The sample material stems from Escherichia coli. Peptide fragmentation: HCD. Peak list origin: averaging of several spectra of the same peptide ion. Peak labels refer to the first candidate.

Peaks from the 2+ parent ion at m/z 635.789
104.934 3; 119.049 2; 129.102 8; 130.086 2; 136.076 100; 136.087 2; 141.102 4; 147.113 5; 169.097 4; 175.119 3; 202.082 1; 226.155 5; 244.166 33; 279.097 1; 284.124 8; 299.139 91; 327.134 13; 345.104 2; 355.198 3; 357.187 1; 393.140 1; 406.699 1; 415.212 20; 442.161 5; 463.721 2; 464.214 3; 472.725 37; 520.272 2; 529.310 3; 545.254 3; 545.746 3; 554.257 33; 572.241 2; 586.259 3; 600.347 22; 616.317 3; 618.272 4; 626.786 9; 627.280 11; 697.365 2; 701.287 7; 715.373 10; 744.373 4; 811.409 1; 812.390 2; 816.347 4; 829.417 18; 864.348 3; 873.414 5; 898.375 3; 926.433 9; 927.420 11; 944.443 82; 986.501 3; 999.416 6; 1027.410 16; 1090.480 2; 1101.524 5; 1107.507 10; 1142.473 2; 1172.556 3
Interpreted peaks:
| m/z | ion |
|---|---|
| 147.113 | y1 |
| 244.166 | y2 |
| 529.310 | y4 |
| 600.347 | y5 |
| 715.373 | y6 |
| 829.417 | y7 |
| 415.212 | y7++ |
| 944.443 | y8 |
| 472.725 | y8++ |
| 1107.507 | y9 |
| 554.257 | y9++ |
| 327.134 | b2 |
| 442.161 | b3 |
| 898.375 | b7 |
| 1027.410 | b8 |
| 129.102 | y1-H2O |
| 130.086 | y1-NH3 |
| 226.155 | y2-H2O |
| 355.198 | y3-H2O |
| 697.365 | y6-H2O |
| 811.409 | y7-H2O |
| 812.390 | y7-NH3 |
| 406.699 | y7-NH3++ |
| 926.433 | y8-H2O |
| 927.420 | y8-NH3 |
| 463.721 | y8-H2O++ |
| 464.214 | y8-NH3++ |
| 1090.480 | y9-NH3 |
| 545.254 | y9-H2O++ |
| 545.746 | y9-NH3++ |
| 299.139 | a2 |
| 999.416 | a8 |
| 626.786 | p-H2O++ |
| 627.280 | p-NH3++ |
| 279.097 | int(YN[Deamidated]) |
| 345.104 | int(N[Deamidated]ND) |
| 357.187 | int(ARE) |
| 393.140 | int(YN[Deamidated]N) |
| 136.076 | imm Y |
Potential peptides:
  YYN[Deamidated]NDAREPK (confidence 99%)
Modified residues: deamidation on N3 | Elemental formula: C55H79N15O20 | Matched intensity: 89%